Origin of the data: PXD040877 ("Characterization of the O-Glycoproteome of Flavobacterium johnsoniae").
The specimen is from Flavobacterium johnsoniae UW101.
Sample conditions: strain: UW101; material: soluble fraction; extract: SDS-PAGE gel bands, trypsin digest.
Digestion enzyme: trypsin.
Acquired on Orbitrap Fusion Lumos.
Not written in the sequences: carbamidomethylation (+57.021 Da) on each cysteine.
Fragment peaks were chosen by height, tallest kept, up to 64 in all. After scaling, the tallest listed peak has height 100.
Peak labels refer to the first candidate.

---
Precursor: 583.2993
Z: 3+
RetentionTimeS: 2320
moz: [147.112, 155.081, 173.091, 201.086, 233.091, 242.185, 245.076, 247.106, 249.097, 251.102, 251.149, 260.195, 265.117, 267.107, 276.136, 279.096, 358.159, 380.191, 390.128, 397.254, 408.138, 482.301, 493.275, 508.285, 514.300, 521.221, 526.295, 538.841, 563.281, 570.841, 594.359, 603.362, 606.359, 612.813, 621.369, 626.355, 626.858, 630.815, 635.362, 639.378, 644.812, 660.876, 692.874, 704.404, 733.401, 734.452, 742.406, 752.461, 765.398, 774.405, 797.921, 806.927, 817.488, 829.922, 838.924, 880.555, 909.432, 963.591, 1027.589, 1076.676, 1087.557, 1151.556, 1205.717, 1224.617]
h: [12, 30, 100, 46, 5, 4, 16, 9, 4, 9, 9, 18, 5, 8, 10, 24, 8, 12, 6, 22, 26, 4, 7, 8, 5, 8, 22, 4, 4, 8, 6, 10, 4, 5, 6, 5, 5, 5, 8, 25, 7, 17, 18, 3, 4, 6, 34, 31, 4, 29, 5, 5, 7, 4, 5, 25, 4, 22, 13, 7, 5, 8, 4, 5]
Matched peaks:
m/z 147.11: y1
m/z 260.20: y2
m/z 397.25: y3
m/z 526.30: y4
m/z 639.38: y5
m/z 752.46: y6
m/z 880.56: y7
m/z 1027.59: y8
m/z 514.30: y8²⁺
m/z 570.84: y9²⁺
m/z 635.36: y10²⁺
m/z 692.87: y11²⁺
m/z 774.41: y12²⁺
m/z 838.92: y13²⁺
m/z 201.09: b2
m/z 242.19: y2-H2O
m/z 508.29: y4-H2O
m/z 621.37: y5-H2O
m/z 734.45: y6-H2O
m/z 963.59: y8-CH4SO
m/z 482.30: y8-CH4SO²⁺
m/z 1076.68: y9-CH4SO
m/z 538.84: y9-CH4SO²⁺
m/z 1205.72: y10-CH4SO
m/z 603.36: y10-CH4SO²⁺
m/z 626.36: y10-H2O²⁺
m/z 660.88: y11-CH4SO²⁺
m/z 742.41: y12-CH4SO²⁺
m/z 765.40: y12-H2O²⁺
m/z 806.93: y13-CH4SO²⁺
m/z 829.92: y13-H2O²⁺
m/z 173.09: a2
m/z 245.08: DE internal
m/z 249.10: EH-H2O internal
m/z 251.10: YD-CO internal
m/z 251.15: HL internal
m/z 267.11: EH internal
m/z 276.14: M[Oxidation]K internal
m/z 279.10: YD internal
m/z 358.16: DEL internal
m/z 380.19: IEH internal
m/z 390.13: EYD-H2O internal
m/z 408.14: EYD internal
m/z 493.28: LIEH internal
m/z 521.22: YDEL internal
m/z 626.86: y10-H2O²⁺+i
Proposed peptide: AEYDELM[Oxidation]KLIEHLK (0.99)
Precursor error: -5.8 ppm | Intensity explained: 85%